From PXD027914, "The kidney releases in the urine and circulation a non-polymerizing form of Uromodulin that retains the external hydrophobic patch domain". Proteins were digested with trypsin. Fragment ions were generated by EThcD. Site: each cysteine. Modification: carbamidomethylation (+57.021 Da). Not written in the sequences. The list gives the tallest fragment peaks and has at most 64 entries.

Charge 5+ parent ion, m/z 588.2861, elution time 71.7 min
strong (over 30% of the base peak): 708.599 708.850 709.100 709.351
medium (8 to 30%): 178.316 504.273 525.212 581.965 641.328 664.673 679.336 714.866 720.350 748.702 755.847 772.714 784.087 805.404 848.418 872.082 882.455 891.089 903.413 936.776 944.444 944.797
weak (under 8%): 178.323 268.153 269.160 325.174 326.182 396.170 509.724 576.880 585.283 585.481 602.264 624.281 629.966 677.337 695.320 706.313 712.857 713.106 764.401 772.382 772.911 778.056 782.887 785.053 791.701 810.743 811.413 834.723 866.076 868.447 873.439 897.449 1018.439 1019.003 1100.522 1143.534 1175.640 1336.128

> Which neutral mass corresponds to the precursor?
2936.394 Da [(m/z − 1.00728) × 5].

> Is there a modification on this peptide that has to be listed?
Nope.

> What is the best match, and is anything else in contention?
CAFEVAAHDQGAHVTYIDPVSSQIGHK
Confidence: secure

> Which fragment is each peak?
y23+++ 810.743
z2 268.153
z3 325.174
z13++ 714.866
z14++ 764.401
z16++ 868.447
z19+++ 679.336
z21+++ 748.702
z22+++ 772.382
z23+++ 805.404
z24+++ 848.418
z25+++ 897.449
c3 396.170
c4 525.212
c5 624.281
c6 695.320
c8 903.413
c9 1018.439
c9++ 509.724
c11++ 602.264
c13++ 706.313
c14++ 755.847
c17++ 944.444
c17+++ 629.966
c21++ 1143.534
c22+++ 791.701
c24+++ 872.082
c25++ 1336.128
c25+++ 891.089
c26+++ 936.776
y6-H2O++ 326.182
z2+H 269.160
z22+++ isotope 772.714

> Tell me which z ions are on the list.
z2, z3, z13, z14, z16, z19, z21, z22, z23, z24 and z25.

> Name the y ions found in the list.
y23.

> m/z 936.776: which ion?
The ion observed at m/z 936.776 is c26+++. It represents the first 26 residues (CAFEVAAHDQGAHVTYIDPVSSQIGH), charge 3+.

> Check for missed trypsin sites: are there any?
Zero missed sites.